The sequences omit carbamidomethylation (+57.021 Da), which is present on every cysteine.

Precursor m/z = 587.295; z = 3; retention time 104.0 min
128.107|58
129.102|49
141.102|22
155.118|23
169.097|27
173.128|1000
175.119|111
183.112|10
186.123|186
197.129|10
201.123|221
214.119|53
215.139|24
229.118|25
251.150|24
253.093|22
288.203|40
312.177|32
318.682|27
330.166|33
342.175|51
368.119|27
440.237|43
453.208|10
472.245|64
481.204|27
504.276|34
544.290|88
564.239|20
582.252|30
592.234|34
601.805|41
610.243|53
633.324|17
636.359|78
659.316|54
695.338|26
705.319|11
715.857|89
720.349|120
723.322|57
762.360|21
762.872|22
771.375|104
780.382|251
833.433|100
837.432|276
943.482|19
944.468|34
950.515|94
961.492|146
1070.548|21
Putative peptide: TVELDDHLGGSPVQHR, 99%
Modifications: none
Molecular formula: C74H118N24O26
Calculated monoisotopic mass: 1758.8649 Da
Share of listed intensity explained: 67%
Cleavages seen: 11 of 15
Order not shown by the fragments: T1-V2, G9-S11, P12-V13
Identified fragments: 173.128 (a2); 175.119 (y1); 183.112 (b2-H2O); 197.129 (internal PV); 201.123 (b2); 229.118 (internal VE); 251.150 (internal HL); 253.093 (internal DH); 312.177 (y2); 318.682 (y5²⁺); 330.166 (b3); 368.119 (internal DDH); 440.237 (y3); 481.204 (internal LDDH); 544.290 (y10²⁺); 601.805 (y11²⁺); 636.359 (y5); 659.316 (y12²⁺); 715.857 (y13²⁺); 771.375 (y14-H2O²⁺); 780.382 (y14²⁺); 837.432 (y8); 950.515 (y9); 1070.548 (y10-NH3)
Probably co-isolated: NVQLSESEIR, charge 2, m/z 587.81; its peaks: 214.119 (b2); 288.203 (y2); 342.175 (b3); 504.276 (y4); 633.324 (y5); 720.349 (y6); 833.433 (y7); 961.492 (y8)

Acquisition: Source species: Trichoplax sp. H2. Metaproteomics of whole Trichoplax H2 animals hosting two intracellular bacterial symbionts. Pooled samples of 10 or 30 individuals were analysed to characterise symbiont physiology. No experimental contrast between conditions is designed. Experimental condition: material: whole animals. Cleaved with trypsin. The measurements used Q Exactive as the mass spectrometer and HCD for fragmentation.